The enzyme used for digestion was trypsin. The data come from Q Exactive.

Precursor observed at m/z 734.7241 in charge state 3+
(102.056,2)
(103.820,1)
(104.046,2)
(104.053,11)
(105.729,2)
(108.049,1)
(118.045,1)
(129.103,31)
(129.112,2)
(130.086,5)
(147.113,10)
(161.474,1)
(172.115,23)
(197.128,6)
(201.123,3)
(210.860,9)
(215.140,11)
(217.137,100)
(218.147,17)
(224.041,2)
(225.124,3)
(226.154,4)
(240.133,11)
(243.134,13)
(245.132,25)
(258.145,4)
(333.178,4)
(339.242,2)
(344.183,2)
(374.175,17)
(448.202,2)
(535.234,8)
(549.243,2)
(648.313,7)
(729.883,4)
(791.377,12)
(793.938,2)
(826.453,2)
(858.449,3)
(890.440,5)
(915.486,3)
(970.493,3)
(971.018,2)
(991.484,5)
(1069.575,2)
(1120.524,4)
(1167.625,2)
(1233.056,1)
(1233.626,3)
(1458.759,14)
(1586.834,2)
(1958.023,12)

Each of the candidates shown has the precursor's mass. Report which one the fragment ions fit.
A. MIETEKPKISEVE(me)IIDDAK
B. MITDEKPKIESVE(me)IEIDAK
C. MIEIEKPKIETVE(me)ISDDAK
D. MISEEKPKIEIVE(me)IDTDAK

Answer: C
Match counts for b and y ions: 7 for A, 5 for B, 19 for C and 6 for D.

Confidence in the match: fairly confident, 90%
Fragment ions: Imm-E (102.056) | Imm-M (104.053) | y(1)-H2O (129.103) | y(1)-NH3 (130.086) | y(1) (147.113) | y(2)-NH3 (201.123) | internal IE-CO (215.140) | a(2) (217.137) | y(2) (218.147) | internal IE-H2O (225.124) | internal KP (226.154) | internal EK-H2O (240.133) | internal IE (243.134) | b(2) (245.132) | internal EK (258.145) | y(3) (333.178) | b(3) (374.175) | y(4) (448.202) | y(5) (535.234) | y(6) (648.313) | y(13)++ (729.883) | y(7) (791.377) | y(14)++ (793.938) | y(15)++ (858.449) | y(8) (890.440) | y(17)-NH3++ (971.018) | y(9) (991.484) | y(10) (1120.524) | y(11) (1233.626) | y(13) (1458.759) | y(14) (1586.834) | y(17) (1958.023)